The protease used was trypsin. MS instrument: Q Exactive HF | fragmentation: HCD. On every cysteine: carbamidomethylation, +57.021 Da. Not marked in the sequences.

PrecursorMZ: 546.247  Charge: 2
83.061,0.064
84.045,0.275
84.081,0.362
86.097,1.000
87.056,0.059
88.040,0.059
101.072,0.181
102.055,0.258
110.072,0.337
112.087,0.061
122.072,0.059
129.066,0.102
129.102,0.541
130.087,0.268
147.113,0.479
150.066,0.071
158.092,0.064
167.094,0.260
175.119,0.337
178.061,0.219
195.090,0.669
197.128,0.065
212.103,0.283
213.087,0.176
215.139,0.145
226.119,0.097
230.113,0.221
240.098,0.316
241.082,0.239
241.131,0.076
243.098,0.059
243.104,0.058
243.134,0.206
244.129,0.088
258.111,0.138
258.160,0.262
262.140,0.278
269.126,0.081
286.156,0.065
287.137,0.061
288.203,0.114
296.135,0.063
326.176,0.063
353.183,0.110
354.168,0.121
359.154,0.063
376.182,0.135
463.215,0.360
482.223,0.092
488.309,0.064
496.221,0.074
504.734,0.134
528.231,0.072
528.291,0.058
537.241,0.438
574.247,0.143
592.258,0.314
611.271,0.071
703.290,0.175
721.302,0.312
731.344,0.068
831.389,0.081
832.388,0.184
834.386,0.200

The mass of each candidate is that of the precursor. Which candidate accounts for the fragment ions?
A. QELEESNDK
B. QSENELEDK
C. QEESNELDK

A fits best. Totals of matched b and y ions: 9 for A, 3 for B and 5 for C.

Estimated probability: 99%
Assigned peaks:
86.097 immonium L/I
129.102 y1-H2O
147.113 y1
537.241 precursor-H2O^2+
84.081 immonium K-NH3
463.215 y4
240.098 b2-H2O
592.258 y5
721.302 y6
262.140 y2
84.045 immonium E-H2O
130.087 y1-NH3
102.055 immonium E
241.082 b2-NH3
230.113 a2
243.134 internal EL
834.386 y7
101.072 a1
703.290 y6-H2O
215.139 internal EL-CO
574.247 y5-H2O
258.111 b2
376.182 y3
354.168 b3-NH3
353.183 b3-H2O
482.223 y8^2+
244.129 y2-H2O
611.271 b5-H2O
359.154 y3-NH3
87.056 immonium N
88.040 immonium D